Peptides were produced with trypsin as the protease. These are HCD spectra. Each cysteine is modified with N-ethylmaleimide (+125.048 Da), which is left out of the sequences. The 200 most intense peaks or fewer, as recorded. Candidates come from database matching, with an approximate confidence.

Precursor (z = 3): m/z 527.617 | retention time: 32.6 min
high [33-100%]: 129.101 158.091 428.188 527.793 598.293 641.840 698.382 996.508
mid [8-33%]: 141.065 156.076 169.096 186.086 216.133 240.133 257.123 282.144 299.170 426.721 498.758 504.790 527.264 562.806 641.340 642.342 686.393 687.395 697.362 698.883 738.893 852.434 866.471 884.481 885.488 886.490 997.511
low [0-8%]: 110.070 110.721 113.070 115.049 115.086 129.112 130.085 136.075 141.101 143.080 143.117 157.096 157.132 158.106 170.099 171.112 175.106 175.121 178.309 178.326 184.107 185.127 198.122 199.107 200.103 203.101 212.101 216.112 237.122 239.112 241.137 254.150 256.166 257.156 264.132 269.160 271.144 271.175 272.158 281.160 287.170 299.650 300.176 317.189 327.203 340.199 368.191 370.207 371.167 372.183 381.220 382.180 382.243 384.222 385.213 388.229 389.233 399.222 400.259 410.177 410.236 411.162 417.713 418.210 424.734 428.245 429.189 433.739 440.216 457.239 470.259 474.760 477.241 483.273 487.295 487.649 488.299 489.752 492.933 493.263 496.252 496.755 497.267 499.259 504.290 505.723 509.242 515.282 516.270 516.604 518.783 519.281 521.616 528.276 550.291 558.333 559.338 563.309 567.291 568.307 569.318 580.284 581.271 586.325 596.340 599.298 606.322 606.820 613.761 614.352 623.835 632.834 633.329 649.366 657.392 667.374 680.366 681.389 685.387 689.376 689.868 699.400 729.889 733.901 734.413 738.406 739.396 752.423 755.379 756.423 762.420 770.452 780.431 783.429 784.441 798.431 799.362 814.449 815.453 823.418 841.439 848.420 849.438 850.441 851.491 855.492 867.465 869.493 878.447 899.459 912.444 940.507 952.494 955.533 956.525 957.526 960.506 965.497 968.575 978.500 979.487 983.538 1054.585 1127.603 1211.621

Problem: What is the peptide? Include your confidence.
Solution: NALASKPTTVAVGNTH, probability 99%

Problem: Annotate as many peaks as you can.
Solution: y1 156.08 | y2 257.12 | y3 371.17 | y4 428.19 | y5(2+) 264.13 | y6 598.29 | y6(2+) 299.65 | y7 697.36 | y9 899.46 | y10 996.51 | y10(2+) 498.76 | y11(2+) 562.81 | y12(2+) 606.32 | y13(2+) 641.84 | y14(2+) 698.38 | y15(2+) 733.90 | b2 186.09 | b3 299.17 | b4 370.21 | b5 457.24 | b8 783.43 | b9 884.48 | b11 1054.59 | y2-H2O 239.11 | y4-H2O 410.18 | y4-NH3 411.16 | y5-H2O 509.24 | y6-H2O 580.28 | y6-NH3 581.27 | y10-H2O 978.50 | y10-NH3 979.49 | y10-H2O(2+) 489.75 | y13-H2O(2+) 632.83 | y13-NH3(2+) 633.33 | y14-H2O(2+) 689.38 | y14-NH3(2+) 689.87 | b3-H2O 281.16 | b3-NH3 282.14 | b5-NH3 440.22 | b6-NH3 568.31 | b9-H2O 866.47 | b9-H2O(2+) 433.74 | b10-H2O(2+) 483.27 | b11-NH3(2+) 519.28 | a2 158.09 | a3 271.18 | prec-H2O(3+) 521.62 | int. VG-CO 129.10 | int. VA-CO 143.12 | int. VG 157.10 | int. AL-CO 157.13 | int. VA 171.11 | int. TT-CO 175.11 | int. AL 185.13 | int. SK-H2O 198.12 | int. PT 199.11 | int. TT 203.10 | int. SK 216.13 | int. LAS-H2O 254.15 | int. ALA 256.17 | int. ASK-H2O 269.16 | int. LAS 272.16 | int. ASK 287.17 | int. KPT 327.20 | int. ASKP 384.22 | int. PTTV 399.22 | int. PTTVA 470.26 | immonium H 110.07 | b3 13C 300.18 | y4 13C 429.19 | y10(2+) 13C 499.26 | y11(2+) 13C 563.31 | y6 13C 599.30 | y12(2+) 13C 606.82 | y13(2+) 13C 642.34 | y14(2+) 13C 698.88 | b9 13C 885.49 | y10 13C 997.51